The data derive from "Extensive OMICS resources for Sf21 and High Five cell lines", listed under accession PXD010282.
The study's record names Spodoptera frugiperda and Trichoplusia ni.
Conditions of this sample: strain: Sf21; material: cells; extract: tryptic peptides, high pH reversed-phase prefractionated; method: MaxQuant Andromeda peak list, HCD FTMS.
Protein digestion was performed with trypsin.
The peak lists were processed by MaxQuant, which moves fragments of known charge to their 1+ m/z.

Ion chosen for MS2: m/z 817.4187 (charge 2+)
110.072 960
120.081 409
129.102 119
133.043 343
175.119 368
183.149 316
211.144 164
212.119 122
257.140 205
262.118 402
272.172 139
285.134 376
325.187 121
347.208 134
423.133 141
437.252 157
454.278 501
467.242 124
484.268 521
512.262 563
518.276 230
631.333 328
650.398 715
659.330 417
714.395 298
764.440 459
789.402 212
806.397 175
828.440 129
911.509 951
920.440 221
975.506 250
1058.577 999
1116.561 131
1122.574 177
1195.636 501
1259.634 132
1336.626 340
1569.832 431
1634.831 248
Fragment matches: 110.072: immonium H | 120.081: immonium F | 175.119: y1 | 262.118: b3 | 454.278: y4-CH4SO | 484.268: a5 | 512.262: b5 | 518.276: y4 | 631.333: a6 | 650.398: y6-CH4SO | 659.330: b6 | 714.395: y6 | 764.440: y7-CH4SO | 806.397: b7 | 828.440: y7 | 911.509: y8-CH4SO | 920.440: b8 | 975.506: y8 | 1058.577: y9-CH4SO | 1116.561: b10 | 1122.574: y9 | 1195.636: y10-CH4SO | 1259.634: y10
Peptide candidates:
1. FGGLHFFNPVPVM[Oxidation]R: very high
Formula: C78H112N20O17S
Monoisotopic mass: 1632.8235 Da
Error: -0.4 ppm
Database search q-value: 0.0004
Measured neutral mass: 1632.823 Da
Order taken from the database: F1-G3, P9-V10, P11-M13